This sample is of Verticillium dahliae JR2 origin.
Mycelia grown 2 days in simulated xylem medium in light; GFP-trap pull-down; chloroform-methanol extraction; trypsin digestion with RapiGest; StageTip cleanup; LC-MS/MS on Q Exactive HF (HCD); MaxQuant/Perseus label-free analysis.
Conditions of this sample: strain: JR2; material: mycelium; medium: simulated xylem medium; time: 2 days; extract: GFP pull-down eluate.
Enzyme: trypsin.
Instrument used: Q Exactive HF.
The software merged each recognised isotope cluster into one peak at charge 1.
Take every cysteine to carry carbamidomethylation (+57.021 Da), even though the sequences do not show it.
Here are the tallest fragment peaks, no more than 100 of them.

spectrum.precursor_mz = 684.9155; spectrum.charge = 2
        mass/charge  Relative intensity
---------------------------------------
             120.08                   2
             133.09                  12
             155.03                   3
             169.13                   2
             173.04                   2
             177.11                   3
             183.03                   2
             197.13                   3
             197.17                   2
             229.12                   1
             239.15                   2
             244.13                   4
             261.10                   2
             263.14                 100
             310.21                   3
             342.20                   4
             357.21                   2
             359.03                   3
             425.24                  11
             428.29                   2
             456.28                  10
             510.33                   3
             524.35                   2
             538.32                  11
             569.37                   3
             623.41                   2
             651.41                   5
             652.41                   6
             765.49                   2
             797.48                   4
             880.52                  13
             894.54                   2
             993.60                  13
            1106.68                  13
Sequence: KDVIPVIDLLPF (probable)
Modified residues: none; Elemental formula: C67H109N13O17; Calculated monoisotopic mass: 1367.8064 Da; Mass error: +7.3 ppm; Bonds covered: 7 of 11; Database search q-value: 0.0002; Protein: Large ribosomal subunit protein uL15 (BJF96_g8253, A0A2J8FAG5); Cleavage: one end was not made by the enzyme; Order not shown by the fragments: K1-D2, V3-I4, P5-V6, P11-F12
Interpreted peaks:
263.14 y2+
244.13 b2+
456.28 b4+
652.41 b6+
765.49 b7+
880.52 b8+
993.60 b9+
1106.68 b10+
428.29 a4+
169.13 internal-PV-CO
197.13 internal-PV
229.12 internal-ID
310.21 internal-VIP
342.20 internal-IDL
425.24 internal-DVIP
538.32 internal-PVIDL
651.41 internal-PVIDLL
120.08 imm F